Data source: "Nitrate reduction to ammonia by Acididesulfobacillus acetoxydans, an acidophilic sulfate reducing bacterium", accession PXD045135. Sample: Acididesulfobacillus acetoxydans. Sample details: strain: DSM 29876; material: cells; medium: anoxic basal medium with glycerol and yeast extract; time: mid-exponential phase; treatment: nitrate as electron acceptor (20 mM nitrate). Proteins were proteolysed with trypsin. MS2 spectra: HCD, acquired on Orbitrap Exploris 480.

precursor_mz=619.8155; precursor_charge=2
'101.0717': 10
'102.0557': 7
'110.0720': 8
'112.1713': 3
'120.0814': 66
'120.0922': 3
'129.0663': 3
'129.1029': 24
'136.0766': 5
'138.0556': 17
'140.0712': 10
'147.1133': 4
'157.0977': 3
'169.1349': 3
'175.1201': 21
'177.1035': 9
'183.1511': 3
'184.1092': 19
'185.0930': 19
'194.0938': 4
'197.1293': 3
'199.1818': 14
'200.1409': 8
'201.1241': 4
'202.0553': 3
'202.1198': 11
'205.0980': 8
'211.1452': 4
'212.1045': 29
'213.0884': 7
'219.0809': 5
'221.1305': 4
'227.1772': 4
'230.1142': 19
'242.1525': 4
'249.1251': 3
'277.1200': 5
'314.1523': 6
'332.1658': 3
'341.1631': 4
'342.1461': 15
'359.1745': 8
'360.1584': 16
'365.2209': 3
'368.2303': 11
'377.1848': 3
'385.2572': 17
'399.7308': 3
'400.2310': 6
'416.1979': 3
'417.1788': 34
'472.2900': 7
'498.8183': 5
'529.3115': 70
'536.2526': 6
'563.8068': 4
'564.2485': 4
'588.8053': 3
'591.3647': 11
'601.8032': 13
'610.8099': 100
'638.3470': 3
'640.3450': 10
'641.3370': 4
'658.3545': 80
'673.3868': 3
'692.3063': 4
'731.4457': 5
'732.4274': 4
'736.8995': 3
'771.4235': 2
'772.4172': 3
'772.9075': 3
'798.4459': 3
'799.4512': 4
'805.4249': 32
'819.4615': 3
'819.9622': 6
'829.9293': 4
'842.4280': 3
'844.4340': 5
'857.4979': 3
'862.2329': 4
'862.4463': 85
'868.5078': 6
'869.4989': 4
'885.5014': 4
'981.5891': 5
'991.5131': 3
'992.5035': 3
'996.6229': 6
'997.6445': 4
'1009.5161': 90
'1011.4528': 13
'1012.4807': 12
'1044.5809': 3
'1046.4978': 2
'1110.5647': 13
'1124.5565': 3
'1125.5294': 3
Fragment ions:
m/z 175.12: y1
m/z 385.26: y3
m/z 472.29: y4
m/z 529.31: y5
m/z 658.35: y6
m/z 805.42: y7
m/z 862.45: y8
m/z 1009.52: y9
m/z 1110.56: y10
m/z 230.11: b2
m/z 377.18: b3
m/z 368.23: y3-NH3
m/z 640.35: y6-H2O
m/z 844.43: y8-H2O
m/z 991.51: y9-H2O
m/z 212.10: b2-H2O
m/z 213.09: b2-NH3
m/z 359.17: b3-H2O
m/z 360.16: b3-NH3
m/z 416.20: b4-H2O
m/z 417.18: b4-NH3
m/z 564.25: b5-NH3
m/z 692.31: b6-H2O
m/z 1046.50: b10-H2O
m/z 101.07: a1
m/z 202.12: a2
m/z 610.81: precursor-H2O++
m/z 157.10: int. SP-CO
m/z 177.10: int. FG-CO
m/z 183.15: int. PL-CO
m/z 185.09: int. SP
m/z 205.10: int. FG
m/z 211.15: int. PL
m/z 221.13: int. TF-CO
m/z 249.13: int. TF
m/z 277.12: int. FE
m/z 102.06: Imm-E
m/z 120.08: Imm-F
First choice: QTFGFEGSPLR (near certain)
Modifications: none; Calculated monoisotopic mass: 1237.6091 Da; Explained intensity: 70%; Bond coverage: 9 of 10; From protein: GTPase Der (der, A0A8S0W3V3); Residues: 424-434